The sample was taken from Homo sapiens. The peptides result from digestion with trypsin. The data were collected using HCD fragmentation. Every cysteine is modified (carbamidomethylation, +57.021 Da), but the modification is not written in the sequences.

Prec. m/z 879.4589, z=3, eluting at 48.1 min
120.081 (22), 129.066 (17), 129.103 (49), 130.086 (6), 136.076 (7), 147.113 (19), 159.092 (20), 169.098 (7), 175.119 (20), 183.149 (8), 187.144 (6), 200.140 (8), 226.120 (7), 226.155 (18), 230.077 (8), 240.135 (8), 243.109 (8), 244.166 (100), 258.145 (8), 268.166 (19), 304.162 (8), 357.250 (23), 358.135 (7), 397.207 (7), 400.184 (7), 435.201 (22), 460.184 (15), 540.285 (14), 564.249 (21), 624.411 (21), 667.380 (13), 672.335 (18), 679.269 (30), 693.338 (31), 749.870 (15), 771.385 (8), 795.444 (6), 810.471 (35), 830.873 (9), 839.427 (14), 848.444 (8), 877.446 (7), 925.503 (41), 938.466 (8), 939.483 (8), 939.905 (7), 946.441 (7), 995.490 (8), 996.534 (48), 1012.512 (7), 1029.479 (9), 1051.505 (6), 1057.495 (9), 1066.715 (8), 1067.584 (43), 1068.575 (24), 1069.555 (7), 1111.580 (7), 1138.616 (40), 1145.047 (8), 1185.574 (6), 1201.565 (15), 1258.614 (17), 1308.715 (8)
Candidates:
1) KAPAVEAGAGSSSSQGLAAADGEGPLLPK [confident]
Modifications: none
Molecular formula: C112H186N32O41
Error: +3.6 ppm
Cleavages seen: 15 of 28
Protein match: DDB1- and CUL4-associated factor 12-like protein 2 (DCAF12L2, Q5VW00)
Location: 12-40
Taxon: Homo sapiens
Measured neutral mass: 2635.355 Da
Residues whose order the peaks leave open: K1-A2, P3-A7, G8-A9, G10-S11, S12-Q15, G22-E23, G24-L26
Annotated peaks:
120.081 22 unknown
129.066 17 internal-AG
129.103 49 y1-H2O
130.086 6 y1-NH3
136.076 7 unknown
147.113 19 y1
159.092 20 unknown
169.098 7 internal-AP
175.119 20 unknown
183.149 8 unknown
187.144 6 unknown
200.140 8 b2
226.120 7 unknown
226.155 18 y2-H2O
230.077 8 unknown
240.135 8 internal-APA
243.109 8 unknown
244.166 100 y2
258.145 8 unknown
268.166 19 internal-PAV
304.162 8 unknown
357.250 23 y3
358.135 7 unknown
397.207 7 internal-PAVE
400.184 7 unknown
435.201 22 unknown
460.184 15 unknown
540.285 14 unknown
564.249 21 unknown
624.411 21 y6
667.380 13 b7
672.335 18 unknown
679.269 30 unknown
693.338 31 b16^2
749.870 15 b17^2
771.385 8 unknown
795.444 6 b9
810.471 35 y8
830.873 9 unknown
839.427 14 unknown
848.444 8 unknown
877.446 7 unknown
925.503 41 y9
938.466 8 unknown
939.483 8 b11
939.905 7 unknown
946.441 7 unknown
995.490 8 unknown
996.534 48 y10
1012.512 7 y23-NH3^2
1029.479 9 unknown
1051.505 6 unknown
1057.495 9 unknown
1066.715 8 unknown
1067.584 43 y11
1068.575 24 unknown
1069.555 7 unknown
1111.580 7 unknown
1138.616 40 y12
1145.047 8 unknown
1185.574 6 unknown
1201.565 15 unknown
1258.614 17 unknown
1308.715 8 y14